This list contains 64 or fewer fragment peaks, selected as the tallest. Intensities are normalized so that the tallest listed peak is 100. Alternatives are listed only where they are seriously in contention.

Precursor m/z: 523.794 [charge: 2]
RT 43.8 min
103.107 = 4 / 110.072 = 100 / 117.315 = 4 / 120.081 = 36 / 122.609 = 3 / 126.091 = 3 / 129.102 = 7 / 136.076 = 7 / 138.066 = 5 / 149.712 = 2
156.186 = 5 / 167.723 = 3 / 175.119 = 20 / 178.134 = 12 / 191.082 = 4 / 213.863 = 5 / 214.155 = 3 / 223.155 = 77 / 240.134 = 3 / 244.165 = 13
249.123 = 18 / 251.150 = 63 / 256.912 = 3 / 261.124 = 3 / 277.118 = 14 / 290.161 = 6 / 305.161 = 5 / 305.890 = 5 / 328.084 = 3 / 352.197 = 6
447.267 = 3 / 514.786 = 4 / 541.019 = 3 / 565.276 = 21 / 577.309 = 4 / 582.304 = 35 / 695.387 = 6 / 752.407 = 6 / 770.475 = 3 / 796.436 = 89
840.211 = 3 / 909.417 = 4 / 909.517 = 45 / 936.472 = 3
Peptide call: HLTIPYFR (0.99)
Mods: none | Formula: C51H75N13O11 | Calculated mass: 1045.5709 Da | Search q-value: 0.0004 | Specificity: one end was not made by the enzyme | Residues whose order the peaks leave open: P5-F7
Interpreted peaks: 110.072 [immonium H]; 796.436 [y6]; 223.155 [a2]; 251.150 [b2]; 909.517 [y7]; 120.081 [immonium F]; 582.304 [y4]; 565.276 [y4-17]; 175.119 [y1]; 136.076 [immonium Y]; 695.387 [y5]; 352.197 [b3]; 305.161 [y2-17]; 514.786 [p-18^2]; 447.267 [b4-18]; 261.124 [PY internal]

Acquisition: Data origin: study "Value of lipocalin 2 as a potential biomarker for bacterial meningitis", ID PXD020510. The sample was prepared from Homo sapiens. Conditions of this sample: material: cerebrospinal fluid. Cleaved with trypsin. The spectra were recorded on Q Exactive HF.